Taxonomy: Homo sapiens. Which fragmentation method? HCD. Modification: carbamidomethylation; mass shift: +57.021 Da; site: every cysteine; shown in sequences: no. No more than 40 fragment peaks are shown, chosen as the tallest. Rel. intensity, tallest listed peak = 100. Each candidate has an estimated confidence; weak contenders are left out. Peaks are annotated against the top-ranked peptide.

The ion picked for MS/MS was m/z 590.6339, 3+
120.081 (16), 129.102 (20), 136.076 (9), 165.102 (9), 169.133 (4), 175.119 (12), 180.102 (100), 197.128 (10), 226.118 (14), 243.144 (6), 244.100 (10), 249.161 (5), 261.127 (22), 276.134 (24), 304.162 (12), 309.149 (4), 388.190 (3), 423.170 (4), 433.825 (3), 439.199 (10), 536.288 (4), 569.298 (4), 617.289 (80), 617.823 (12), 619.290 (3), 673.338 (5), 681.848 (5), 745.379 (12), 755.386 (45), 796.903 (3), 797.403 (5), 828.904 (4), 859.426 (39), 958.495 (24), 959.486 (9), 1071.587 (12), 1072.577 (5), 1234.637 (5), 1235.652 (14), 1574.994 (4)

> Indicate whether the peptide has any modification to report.
Yes, this peptide carries oxidation on M2.

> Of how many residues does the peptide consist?
14 amino acid residues.

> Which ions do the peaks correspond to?
  120.081 F immonium
  136.076 Y immonium
  175.119 y1
  197.128 b2-CH4SO
  243.144 internal NK
  261.127 b2
  276.134 internal FQ
  304.162 y2
  309.149 y5 2+
  423.170 internal M(ox)FQ
  439.199 internal FQY
  536.288 y9 2+
  569.298 precursor-CH4SO 3+
  617.289 y5
  617.823 y10 2+
  673.338 y11-NH3 2+
  681.848 y11 2+
  745.379 y6
  755.386 y12 2+
  796.903 y13-CH4SO 2+
  797.403 y13-CH4SO 2+ M+1
  828.904 y13 2+
  859.426 y7
  958.495 y8
  1071.587 y9
  1234.637 y10

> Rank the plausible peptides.
LM(ox)FQYLVNKPSEER (prob. 0.99)

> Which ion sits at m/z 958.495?
The ion y8 gives the peak at m/z 958.495; it corresponds to the last 8 residues (VNKPSEER), charge 1+.

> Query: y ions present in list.
y1, y2, y5, y6, y7, y8, y9, y10, y11, y12 and y13.

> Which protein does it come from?
Ribonucleoside-diphosphate reductase subunit M2 B (RRM2B, Q7LG56), residues 237 to 250.